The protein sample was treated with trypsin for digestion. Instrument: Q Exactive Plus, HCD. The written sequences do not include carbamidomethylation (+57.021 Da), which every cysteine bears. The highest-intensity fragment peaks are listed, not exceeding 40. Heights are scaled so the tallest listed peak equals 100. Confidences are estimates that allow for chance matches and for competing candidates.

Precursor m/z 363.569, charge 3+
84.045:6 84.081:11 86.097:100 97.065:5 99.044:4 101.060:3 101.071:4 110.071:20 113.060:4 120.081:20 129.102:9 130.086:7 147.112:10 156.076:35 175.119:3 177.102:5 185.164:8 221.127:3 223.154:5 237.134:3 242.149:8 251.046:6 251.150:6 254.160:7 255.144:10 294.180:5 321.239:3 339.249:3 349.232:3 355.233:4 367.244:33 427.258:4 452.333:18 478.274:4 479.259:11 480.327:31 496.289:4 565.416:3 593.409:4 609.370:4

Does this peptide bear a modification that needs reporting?
No modification to report.

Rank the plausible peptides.
RPLILQLVH
How sure: 99%

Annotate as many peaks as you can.
84.05 → immonium Q-NH3
86.10 → immonium L/I
101.07 → immonium Q
110.07 → immonium H
156.08 → y1
175.12 → b3-H2O++
237.13 → b2-NH3
242.15 → LQ internal
254.16 → b2
255.14 → y2
339.25 → a3
349.23 → b3-H2O
355.23 → ILQ internal
367.24 → b3
452.33 → a4
478.27 → y4-H2O
479.26 → y4-NH3
480.33 → b4
496.29 → y4
565.42 → a5
593.41 → b5
609.37 → y5

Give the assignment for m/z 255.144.
You are looking at y2 at m/z 255.144, which corresponds to the last 2 residues (VH), charge 1+.